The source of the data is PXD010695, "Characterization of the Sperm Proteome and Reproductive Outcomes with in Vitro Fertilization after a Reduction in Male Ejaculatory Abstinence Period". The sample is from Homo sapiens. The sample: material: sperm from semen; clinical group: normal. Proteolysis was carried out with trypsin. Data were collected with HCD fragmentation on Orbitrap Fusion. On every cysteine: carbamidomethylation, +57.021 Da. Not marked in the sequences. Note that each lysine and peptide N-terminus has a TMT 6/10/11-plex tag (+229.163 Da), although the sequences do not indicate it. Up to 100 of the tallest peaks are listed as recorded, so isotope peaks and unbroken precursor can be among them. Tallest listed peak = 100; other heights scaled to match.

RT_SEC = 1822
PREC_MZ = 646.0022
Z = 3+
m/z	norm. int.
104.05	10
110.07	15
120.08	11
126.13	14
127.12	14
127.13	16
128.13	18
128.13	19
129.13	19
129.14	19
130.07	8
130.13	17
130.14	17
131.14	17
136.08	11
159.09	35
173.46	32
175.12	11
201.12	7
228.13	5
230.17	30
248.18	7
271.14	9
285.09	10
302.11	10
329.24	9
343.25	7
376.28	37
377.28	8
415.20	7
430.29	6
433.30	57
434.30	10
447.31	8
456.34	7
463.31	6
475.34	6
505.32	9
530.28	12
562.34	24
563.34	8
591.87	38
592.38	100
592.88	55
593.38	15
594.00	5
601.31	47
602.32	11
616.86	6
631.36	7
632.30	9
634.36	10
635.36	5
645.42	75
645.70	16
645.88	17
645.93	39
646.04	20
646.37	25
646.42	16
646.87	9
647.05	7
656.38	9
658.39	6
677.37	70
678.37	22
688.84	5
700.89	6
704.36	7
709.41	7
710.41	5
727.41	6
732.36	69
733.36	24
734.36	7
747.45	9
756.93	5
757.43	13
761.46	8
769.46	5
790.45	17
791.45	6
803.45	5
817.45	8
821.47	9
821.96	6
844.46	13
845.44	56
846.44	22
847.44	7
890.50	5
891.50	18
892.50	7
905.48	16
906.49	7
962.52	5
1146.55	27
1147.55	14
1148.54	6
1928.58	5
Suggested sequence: DGQAMLWDLN[Deamidated]EGK
Posterior probability: 99%
Modified residues: deamidation on N10
Share of listed intensity explained: 51%
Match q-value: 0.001
Protein: Small ribosomal subunit protein RACK1 (RACK1, P63244)
Observed mass: 1934.985 Da
Peak labels: [(104.05, "immonium M"), (126.13, "tag reporter"), (127.12, "tag reporter"), (127.13, "tag reporter"), (128.13, "tag reporter"), (128.13, "tag reporter"), (129.13, "tag reporter"), (129.14, "tag reporter"), (130.13, "tag reporter"), (130.14, "tag reporter"), (131.14, "tag reporter"), (159.09, "immonium W"), (230.17, "intact tag"), (302.11, "int. WD"), (376.28, "y1"), (377.28, "y1 13C"), (415.20, "int. LWD"), (433.30, "y2"), (434.30, "y2 13C"), (530.28, "b3"), (562.34, "y3"), (563.34, "y3 13C"), (601.31, "b4"), (602.32, "b4 13C"), (677.37, "y4"), (678.37, "y4 13C"), (704.36, "a5"), (732.36, "b5"), (733.36, "b5 13C"), (734.36, "b5 13C2"), (790.45, "y5"), (791.45, "y5 13C"), (817.45, "a6"), (845.44, "b6"), (846.44, "b6 13C"), (847.44, "b6 13C2"), (905.48, "y6"), (1146.55, "b8"), (1147.55, "b8 13C"), (1148.54, "b8 13C2")]